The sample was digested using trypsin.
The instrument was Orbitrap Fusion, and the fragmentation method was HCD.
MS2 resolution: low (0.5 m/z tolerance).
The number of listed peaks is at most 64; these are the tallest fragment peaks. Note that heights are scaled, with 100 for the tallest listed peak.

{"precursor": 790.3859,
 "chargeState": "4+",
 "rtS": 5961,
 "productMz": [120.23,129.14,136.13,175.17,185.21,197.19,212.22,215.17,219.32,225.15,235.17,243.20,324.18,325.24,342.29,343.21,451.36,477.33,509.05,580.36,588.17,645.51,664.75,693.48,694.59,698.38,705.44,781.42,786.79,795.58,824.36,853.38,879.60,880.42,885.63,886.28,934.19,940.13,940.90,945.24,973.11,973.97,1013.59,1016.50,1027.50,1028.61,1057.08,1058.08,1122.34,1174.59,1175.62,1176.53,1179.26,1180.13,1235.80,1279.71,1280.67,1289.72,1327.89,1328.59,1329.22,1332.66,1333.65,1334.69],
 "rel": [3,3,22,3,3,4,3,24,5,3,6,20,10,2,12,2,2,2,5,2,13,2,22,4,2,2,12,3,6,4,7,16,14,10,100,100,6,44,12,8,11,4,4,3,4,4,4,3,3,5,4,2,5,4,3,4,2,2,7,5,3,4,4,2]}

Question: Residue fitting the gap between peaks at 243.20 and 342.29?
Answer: The residue matching the gap of 99.09 is valine (V), residue mass 99.07.

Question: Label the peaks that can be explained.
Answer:
175.17,y1
451.36,y3
580.36,y4
693.48,y5
879.60,y6
1016.50,y7
509.05,y7^2+
1174.59,y9
588.17,y9^2+
1289.72,y10
795.58,y13^2+
945.24,y15^2+
1013.59,y16^2+
1057.08,y17^2+
705.44,y17^3+
1179.26,y19^2+
1235.80,y20^2+
853.38,y21^3+
1327.89,y22^2+
885.63,y22^3+
940.13,y23^3+
973.11,y24^3+
243.20,b2
342.29,b3
886.28,b15^2+
225.15,b2-18
324.18,b3-18
215.17,a2
136.13,Imm-Y
694.59,y5 isotope
880.42,y6 isotope
1175.62,y9 isotope

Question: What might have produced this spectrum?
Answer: EIVYPSIDESHWLSNVDGTHWLEYIR
Estimated probability: 99%